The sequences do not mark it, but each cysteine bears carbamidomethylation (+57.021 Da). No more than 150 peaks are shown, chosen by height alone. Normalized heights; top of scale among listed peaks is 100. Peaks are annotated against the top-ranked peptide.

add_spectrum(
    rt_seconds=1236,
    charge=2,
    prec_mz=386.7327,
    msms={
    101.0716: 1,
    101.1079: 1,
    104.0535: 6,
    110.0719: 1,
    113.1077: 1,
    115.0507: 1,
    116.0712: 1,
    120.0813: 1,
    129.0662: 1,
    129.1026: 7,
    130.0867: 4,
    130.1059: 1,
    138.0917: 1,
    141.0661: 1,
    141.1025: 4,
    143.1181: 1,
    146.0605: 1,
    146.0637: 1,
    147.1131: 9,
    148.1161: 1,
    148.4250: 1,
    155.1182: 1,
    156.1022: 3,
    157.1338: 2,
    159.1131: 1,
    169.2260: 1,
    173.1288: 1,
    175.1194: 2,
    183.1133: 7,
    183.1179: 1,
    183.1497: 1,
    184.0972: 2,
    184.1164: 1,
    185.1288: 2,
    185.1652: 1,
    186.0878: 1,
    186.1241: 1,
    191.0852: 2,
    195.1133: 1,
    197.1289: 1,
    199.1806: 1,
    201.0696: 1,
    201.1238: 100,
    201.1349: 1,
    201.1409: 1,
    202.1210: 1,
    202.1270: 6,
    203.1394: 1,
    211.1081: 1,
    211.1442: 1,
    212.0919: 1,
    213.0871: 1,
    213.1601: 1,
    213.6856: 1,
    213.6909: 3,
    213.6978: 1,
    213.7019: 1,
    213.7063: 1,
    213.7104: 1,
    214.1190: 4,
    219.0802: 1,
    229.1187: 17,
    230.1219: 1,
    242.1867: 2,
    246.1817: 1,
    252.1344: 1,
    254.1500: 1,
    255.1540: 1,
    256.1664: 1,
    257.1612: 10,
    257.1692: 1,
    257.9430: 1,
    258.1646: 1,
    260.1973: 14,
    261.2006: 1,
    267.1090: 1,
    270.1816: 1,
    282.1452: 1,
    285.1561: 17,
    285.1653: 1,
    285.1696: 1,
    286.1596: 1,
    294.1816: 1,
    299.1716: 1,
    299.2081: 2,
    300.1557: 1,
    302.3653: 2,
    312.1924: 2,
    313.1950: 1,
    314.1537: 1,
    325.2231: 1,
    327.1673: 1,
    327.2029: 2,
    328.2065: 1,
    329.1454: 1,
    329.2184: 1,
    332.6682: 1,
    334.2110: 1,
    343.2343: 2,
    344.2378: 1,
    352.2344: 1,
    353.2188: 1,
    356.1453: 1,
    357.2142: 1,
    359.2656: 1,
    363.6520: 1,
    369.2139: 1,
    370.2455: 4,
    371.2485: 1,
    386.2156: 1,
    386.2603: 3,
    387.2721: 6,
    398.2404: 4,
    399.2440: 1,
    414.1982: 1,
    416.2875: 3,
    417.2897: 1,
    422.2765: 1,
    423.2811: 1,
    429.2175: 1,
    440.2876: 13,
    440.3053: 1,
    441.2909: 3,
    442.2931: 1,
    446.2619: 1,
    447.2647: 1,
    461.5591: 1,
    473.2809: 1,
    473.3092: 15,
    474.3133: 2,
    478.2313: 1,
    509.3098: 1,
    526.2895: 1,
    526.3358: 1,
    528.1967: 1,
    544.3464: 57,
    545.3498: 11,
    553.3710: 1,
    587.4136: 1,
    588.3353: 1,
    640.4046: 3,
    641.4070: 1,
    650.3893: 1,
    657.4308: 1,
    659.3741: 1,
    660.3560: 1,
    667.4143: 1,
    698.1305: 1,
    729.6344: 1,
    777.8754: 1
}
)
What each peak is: 147.1131 [y1], 260.1973 [y2], 359.2656 [y3], 416.2875 [y4], 473.3092 [y5], 544.3464 [y6], 657.4308 [y7], 329.2184 [y7^2], 229.1187 [b2], 300.1557 [b3], 414.1982 [b5], 129.1026 [y1-H2O], 130.0867 [y1-NH3], 242.1867 [y2-H2O], 640.4046 [y7-NH3], 211.1081 [b2-H2O], 282.1452 [b3-H2O], 201.1238 [a2], 101.0716 [internal AG-CO], 115.0507 [internal GG], 129.0662 [internal AG], 157.1338 [internal LA-CO], 185.1288 [internal LA], 185.1652 [internal VI-CO], 186.0878 [internal AGG], 213.1601 [internal VI], 214.1190 [internal GGV], 270.1816 [internal GVI], 285.1561 [internal AGGV], 299.1716 [internal LAGG], 327.2029 [internal GGVI], 101.1079 [Imm-K], 130.1059 [y1-H2O M+1], 148.1161 [y1 M+1], 230.1219 [b2 M+1], 261.2006 [y2 M+1], 286.1596 [internal AGGV M+1], 328.2065 [internal GGVI M+1], 417.2897 [y4 M+1], 474.3133 [y5 M+1], 545.3498 [y6 M+1], 641.4070 [y7-NH3 M+1]
Likeliest peptide: DLAGGVIK
Certainty: secure
Elemental formula: C34H61N9O11
Monoisotopic mass: 771.4491 Da
Measured neutral mass: 771.451 Da
Peptide ends: one end was not made by the enzyme
Residues whose order the peaks leave open: none

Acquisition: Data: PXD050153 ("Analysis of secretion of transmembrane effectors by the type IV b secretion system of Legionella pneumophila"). Sample organism: Legionella pneumophila. enzyme=trypsin. Acquisition details: instrument Q Exactive, fragmentation HCD.